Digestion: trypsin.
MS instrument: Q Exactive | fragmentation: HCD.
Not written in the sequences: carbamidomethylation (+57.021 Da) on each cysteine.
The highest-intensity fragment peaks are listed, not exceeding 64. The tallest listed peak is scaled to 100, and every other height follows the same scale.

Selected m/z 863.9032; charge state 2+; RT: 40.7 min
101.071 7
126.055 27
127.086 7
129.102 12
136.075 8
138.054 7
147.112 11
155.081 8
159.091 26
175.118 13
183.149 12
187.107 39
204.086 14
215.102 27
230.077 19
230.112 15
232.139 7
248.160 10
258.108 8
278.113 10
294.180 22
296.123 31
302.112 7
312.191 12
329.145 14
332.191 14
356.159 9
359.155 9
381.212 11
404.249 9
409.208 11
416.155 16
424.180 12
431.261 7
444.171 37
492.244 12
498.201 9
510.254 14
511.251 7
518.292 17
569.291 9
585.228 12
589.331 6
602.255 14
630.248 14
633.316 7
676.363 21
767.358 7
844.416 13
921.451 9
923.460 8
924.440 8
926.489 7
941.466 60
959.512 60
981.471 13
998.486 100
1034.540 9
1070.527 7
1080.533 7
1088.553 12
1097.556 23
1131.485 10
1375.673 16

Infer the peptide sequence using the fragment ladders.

The precursor m/z of 863.9032 at charge 2+ translates to a neutral mass of 1725.792 Da.

y ions: C-terminus first, starting mass water plus a proton (19.018):
y1 147.112: +128.094 = K
y2 248.160: +101.048 = T
y(n) 404.249: +156.089 = maybe R, or G + V; order not shown
y(n) 518.292: +114.043 = N
y(n) 633.316: +115.024 = D
y(n) 844.416: +211.100 = maybe N + P; order not shown
y(n) 941.466: +97.050 = P
y(n) 998.486: +57.020 = G
y(n) 1097.556: +99.070 = V
Whole peptide (MH+) minus the last y ion: 629.24 = an open gap

Reading from the N-terminal end, the b series starts at a proton (1.007):
b2 215.102: +214.095 = maybe D + V; order not shown
b3 329.145: +114.043 = N
b4 444.171: +115.026 = D
b5 630.248: +186.077 = W

Sequence with mass gaps: [gap 214.095]NDWVGP[gap 211.100]DN[gap 156.089]TK.

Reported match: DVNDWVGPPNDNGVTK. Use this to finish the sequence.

Gap 214.095 -> DV (214.095)
Gap 211.100 -> PN (211.096)
Gap 156.089 -> GV (156.090)
Its calculated mass is 1725.796 Da, and the precursor gives 1725.792.

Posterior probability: 99%
Ions assigned: 127.086 -> int(GP-28), 129.102 -> y1-18, 147.112 -> y1, 155.081 -> int(GP), 159.091 -> immonium W, 187.107 -> a2, 215.102 -> b2, 230.077 -> int(ND), 248.160 -> y2, 302.112 -> int(DW), 329.145 -> b3, 404.249 -> y4, 416.155 -> int(NDW), 424.180 -> int(PPND), 444.171 -> b4, 518.292 -> y5, 602.255 -> a5, 630.248 -> b5, 633.316 -> y6, 844.416 -> y8, 923.460 -> y9-18, 924.440 -> y9-17, 941.466 -> y9, 998.486 -> y10, 1080.533 -> y11-17, 1097.556 -> y11